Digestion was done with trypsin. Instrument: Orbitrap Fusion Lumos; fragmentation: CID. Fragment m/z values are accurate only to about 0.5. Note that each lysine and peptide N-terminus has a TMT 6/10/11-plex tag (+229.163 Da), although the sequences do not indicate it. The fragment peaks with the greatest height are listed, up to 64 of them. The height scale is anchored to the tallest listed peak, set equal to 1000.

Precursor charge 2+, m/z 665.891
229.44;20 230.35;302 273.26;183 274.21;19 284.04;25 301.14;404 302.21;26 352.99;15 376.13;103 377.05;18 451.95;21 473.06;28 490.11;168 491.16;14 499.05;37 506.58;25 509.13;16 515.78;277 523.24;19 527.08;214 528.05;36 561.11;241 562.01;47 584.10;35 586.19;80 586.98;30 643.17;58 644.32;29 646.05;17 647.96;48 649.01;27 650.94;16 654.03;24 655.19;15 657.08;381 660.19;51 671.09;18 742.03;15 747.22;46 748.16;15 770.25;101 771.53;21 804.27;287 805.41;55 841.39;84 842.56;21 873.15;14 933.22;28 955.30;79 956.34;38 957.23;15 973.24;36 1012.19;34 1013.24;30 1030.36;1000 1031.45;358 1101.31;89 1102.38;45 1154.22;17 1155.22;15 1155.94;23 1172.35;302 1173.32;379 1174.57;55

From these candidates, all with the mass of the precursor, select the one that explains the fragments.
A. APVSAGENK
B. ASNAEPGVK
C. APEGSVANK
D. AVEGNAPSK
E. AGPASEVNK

C
Matching b and y ions: 11 for A, 5 for B, 16 for C, 7 for D and 10 for E.

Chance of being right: 0.99
Interpreted peaks:
301.14 → b1
376.13 → y1
377.05 → y1 M+1
473.06 → y2-NH3
490.11 → y2
491.16 → y2 M+1
499.05 → a3
506.58 → y8-H2O(2+)
509.13 → b3-H2O
515.78 → y8(2+)
527.08 → b3
528.05 → b3 M+1
561.11 → y3
562.01 → y3 M+1
584.10 → b4
657.08 → precursor-H2O(2+)
660.19 → y4
747.22 → y5
748.16 → y5 M+1
770.25 → b6
804.27 → y6
805.41 → y6 M+1
841.39 → b7
842.56 → b7 M+1
933.22 → y7
955.30 → b8
956.34 → b8 M+1
1030.36 → y8
1031.45 → y8 M+1